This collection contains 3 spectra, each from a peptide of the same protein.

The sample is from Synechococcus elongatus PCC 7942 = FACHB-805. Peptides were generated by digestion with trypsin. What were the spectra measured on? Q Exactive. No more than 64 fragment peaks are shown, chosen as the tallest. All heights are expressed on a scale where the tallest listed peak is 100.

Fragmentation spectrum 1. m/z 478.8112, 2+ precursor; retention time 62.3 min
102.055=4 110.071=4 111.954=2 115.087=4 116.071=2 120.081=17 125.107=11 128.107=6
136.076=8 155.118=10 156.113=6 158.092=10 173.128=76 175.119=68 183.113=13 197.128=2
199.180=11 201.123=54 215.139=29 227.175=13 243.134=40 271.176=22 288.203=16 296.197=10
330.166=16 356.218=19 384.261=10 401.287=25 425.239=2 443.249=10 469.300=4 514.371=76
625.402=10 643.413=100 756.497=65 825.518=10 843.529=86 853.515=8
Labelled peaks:
175.119	y1
288.203	y2
401.287	y3
514.371	y4
643.413	y5
756.497	y6
843.529	y7
201.123	b2
443.249	b4
158.092	y1-NH3
271.176	y2-NH3
384.261	y3-NH3
625.402	y5-H2O
825.518	y7-H2O
183.113	b2-H2O
296.197	b3-H2O
425.239	b4-H2O
173.128	a2
199.180	LL-CO internal
215.139	IE-CO internal
227.175	LL internal
243.134	IE internal
330.166	SIE internal
356.218	IEL internal
469.300	IELL internal
102.055	imm E
Possible sequences: {"LSIELLLR": "firm, 99%"}

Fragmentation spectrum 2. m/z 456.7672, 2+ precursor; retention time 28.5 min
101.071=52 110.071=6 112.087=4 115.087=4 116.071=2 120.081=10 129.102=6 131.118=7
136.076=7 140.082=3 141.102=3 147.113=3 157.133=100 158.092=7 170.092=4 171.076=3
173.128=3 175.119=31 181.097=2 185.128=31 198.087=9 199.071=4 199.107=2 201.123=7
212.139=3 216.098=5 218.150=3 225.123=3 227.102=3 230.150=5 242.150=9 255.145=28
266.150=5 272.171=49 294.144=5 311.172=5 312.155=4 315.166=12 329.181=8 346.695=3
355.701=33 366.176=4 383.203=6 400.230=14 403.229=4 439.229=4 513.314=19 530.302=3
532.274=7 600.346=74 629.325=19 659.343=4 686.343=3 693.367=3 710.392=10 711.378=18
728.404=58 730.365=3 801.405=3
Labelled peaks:
175.119	y1
272.171	y2
400.230	y3
513.314	y4
600.346	y5
728.404	y6
185.128	b2
158.092	y1-NH3
255.145	y2-NH3
383.203	y3-NH3
710.392	y6-H2O
711.378	y6-NH3
355.701	y6-H2O^2+
157.133	a2
173.128	SL-CO internal
198.087	QS-H2O internal
201.123	SL internal
216.098	QS internal
242.150	LQ internal
311.172	LQS-H2O internal
329.181	LQS internal
101.071	imm Q
112.087	imm R-NH3
Possible sequences: {"ALQSLQPR": "firm, 99%"}
Probably mixed in: LATPEVER [z=2] - y3 403.229, y4 532.274, y5 629.325, y7 801.405

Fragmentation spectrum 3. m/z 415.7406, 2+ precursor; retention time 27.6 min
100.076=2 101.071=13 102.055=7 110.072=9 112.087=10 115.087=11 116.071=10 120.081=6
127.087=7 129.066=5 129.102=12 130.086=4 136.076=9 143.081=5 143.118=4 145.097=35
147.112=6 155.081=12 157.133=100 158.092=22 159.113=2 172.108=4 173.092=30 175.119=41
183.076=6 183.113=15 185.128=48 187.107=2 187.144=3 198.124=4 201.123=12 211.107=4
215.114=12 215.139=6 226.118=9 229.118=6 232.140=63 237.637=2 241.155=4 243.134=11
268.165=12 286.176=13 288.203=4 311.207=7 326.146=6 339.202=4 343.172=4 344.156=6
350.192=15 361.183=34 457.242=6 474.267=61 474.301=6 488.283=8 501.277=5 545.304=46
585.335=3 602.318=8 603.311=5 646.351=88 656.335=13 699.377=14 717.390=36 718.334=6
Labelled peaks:
175.119	y1
232.140	y2
361.183	y3
474.267	y4
237.637	y4^2+
545.304	y5
646.351	y6
717.390	y7
185.128	b2
286.176	b3
158.092	y1-NH3
215.114	y2-NH3
343.172	y3-H2O
344.156	y3-NH3
457.242	y4-NH3
699.377	y7-H2O
350.192	y7-H2O^2+
268.165	b3-H2O
339.202	b4-H2O
157.133	a2
145.097	AT-CO internal
155.081	AT-H2O internal
173.092	AT internal
215.139	LE-CO internal
243.134	LE internal
102.055	imm E
112.087	imm R-NH3
Possible sequences: {"LATALEGR": "firm, 99%"}

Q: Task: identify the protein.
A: DUF3352 domain-containing protein (Synpcc7942_0614, Q31QM3).

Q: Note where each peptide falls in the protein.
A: ALQSLQPR (233-240), LATALEGR (468-475), LSIELLLR (551-558).

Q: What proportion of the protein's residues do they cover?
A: They account for 24 of the protein's 559 residues (4%).